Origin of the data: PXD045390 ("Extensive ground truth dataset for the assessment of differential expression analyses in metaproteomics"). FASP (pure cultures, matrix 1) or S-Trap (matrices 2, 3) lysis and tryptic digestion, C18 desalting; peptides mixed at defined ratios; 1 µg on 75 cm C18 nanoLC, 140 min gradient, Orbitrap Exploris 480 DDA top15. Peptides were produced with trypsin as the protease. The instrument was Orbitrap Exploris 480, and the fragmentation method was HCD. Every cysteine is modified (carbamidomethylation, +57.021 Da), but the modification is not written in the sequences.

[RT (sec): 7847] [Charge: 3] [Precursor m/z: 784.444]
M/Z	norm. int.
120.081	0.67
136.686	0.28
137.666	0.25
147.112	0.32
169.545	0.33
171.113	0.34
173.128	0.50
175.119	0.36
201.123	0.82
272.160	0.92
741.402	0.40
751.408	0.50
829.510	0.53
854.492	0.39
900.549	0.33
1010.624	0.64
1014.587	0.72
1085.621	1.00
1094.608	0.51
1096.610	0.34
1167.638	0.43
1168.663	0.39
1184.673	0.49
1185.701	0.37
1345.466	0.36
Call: SLAVEQLLNQAVANAEIVDILK (0.65) or SIAVEQLLNQAVANAEIVDILK (0.35)
The I/L forms fit the peaks equally well.
Measured neutral mass: 2350.310 Da
Matched peaks (top candidate): 1085.621 is y(10), 272.160 is b(3), 201.123 is b(2), 1014.587 is y(9), 829.510 is y(7), 173.128 is a(2), 1184.673 is y(11), 1167.638 is b(11), 741.402 is b(7), 854.492 is b(8), 171.113 is internal-AV, 1096.610 is b(10), 900.549 is y(8), 147.112 is y(1)